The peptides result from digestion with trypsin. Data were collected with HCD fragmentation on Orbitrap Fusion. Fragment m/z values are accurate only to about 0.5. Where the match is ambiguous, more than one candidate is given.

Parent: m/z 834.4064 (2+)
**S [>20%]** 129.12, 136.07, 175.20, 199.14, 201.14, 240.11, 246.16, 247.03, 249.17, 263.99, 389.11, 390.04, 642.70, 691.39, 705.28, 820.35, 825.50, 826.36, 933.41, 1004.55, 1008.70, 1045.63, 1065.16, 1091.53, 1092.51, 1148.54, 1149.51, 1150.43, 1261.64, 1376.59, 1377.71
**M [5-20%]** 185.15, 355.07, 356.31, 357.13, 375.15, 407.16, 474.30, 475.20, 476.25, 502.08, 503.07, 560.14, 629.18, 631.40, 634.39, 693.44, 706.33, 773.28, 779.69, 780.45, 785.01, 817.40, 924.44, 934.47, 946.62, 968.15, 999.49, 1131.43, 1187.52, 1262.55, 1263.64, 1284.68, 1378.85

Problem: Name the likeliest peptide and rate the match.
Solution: QYDIGSALDAMQSIR
Confidence in the match: near certain, 99%

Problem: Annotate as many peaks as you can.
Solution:
ion	m/z
Imm-Y	136.07
y1+	175.20
y3+	375.15
b3-H2O+	389.11
b3+	407.16
b5-NH3+	560.14
y12++	631.40
y5+	634.39
y6+	705.28
y6+ isotope	706.33
y7+	820.35
p-H2O++	825.50
y8+	933.41
y8+ isotope	934.47
y9+	1004.55
y10+	1091.53
y10+ isotope	1092.51
y11+	1148.54
y11+ isotope	1149.51
y12+	1261.64
y12+ isotope	1262.55
y13+	1376.59
y13+ isotope	1377.71

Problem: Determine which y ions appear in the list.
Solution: y1, y3, y5, y6, y7, y8, y9, y10, y11, y12 and y13.

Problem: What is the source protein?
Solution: Sequestosome-1 (sqstm1.L, Q6PGS1), residues 435 to 449.